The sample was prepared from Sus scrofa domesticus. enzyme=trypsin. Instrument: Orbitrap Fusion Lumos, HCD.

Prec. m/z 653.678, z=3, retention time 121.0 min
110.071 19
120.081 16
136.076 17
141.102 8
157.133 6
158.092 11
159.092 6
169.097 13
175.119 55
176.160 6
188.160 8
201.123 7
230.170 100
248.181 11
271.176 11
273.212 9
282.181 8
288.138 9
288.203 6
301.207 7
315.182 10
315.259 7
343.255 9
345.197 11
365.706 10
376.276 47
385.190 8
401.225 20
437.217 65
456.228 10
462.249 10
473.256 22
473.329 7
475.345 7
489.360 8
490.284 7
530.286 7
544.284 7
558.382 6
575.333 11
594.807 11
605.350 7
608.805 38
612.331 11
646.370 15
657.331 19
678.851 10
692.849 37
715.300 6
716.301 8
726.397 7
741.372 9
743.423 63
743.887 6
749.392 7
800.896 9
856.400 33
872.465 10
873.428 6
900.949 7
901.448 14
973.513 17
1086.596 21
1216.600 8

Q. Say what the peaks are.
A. 141.10 -> PA-CO internal, 158.09 -> y1-NH3, 169.10 -> PA internal, 175.12 -> y1, 230.17 -> intact tag, 271.18 -> y2-NH3, 273.21 -> a1, 282.18 -> PAI internal, 288.14 -> AIC internal, 288.20 -> y2, 301.21 -> b1, 315.18 -> b4 2+, 385.19 -> PAIC internal, 401.23 -> ICAL internal, 437.22 -> b6 2+, 456.23 -> PAICA internal, 462.25 -> y4, 473.26 -> b3, 544.28 -> b8 2+, 575.33 -> y5, 608.81 -> b9 2+, 612.33 -> b4-NH3, 646.37 -> y6, 657.33 -> b10 2+, 692.85 -> b11 2+, 726.40 -> y7-NH3, 741.37 -> b5-NH3, 743.42 -> y7, 743.89 -> y13 2+, 749.39 -> b12 2+, 800.90 -> b13 2+, 856.40 -> b6-NH3, 872.47 -> y8, 873.43 -> b6, 973.51 -> y9, 1086.60 -> y10, 1216.60 -> b9

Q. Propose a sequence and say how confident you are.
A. [TMT6plex]-AGDREDITEPAICALR
Confidence: very high